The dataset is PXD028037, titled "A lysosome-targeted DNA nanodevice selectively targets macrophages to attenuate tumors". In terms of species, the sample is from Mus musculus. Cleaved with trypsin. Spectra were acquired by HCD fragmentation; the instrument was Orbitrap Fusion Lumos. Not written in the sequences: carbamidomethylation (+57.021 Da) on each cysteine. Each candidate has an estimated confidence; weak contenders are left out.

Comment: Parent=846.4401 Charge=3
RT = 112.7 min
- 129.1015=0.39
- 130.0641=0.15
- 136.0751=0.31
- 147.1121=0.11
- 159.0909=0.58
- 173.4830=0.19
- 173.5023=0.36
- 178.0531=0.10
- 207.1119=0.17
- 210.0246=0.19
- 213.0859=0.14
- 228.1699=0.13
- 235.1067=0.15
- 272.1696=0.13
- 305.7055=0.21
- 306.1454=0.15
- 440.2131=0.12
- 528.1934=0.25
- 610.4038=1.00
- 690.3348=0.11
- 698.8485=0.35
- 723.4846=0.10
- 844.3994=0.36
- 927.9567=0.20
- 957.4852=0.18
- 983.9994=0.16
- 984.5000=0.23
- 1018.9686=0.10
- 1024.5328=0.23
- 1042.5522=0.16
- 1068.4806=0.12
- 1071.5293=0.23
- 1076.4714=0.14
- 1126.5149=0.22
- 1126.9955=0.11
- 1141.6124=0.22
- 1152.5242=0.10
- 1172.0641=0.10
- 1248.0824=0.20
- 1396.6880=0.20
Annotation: 129.1015: y1-H2O, 147.1121: y1, 228.1699: b2, 440.2131: int(PDIN), 690.3348: y13-NH3++, 698.8485: y13++, 844.3994: y8, 957.4852: y9, 1024.5328: b12-H2O, 1042.5522: b12, 1071.5293: y10, 1141.6124: b13, 1396.6880: y13
Peptide call: VKGGVDVSGGVSVPDINLGEGHMSVK [fairly high]
Molecular formula: C108H181N31O37S
Calculated monoisotopic mass: 2536.2955 Da
Bond coverage: 7 of 25
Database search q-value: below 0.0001
Measured neutral mass: 2536.298 Da
Residues whose order the peaks leave open: V1-K2, G3-S12, P14-I16, G19-V25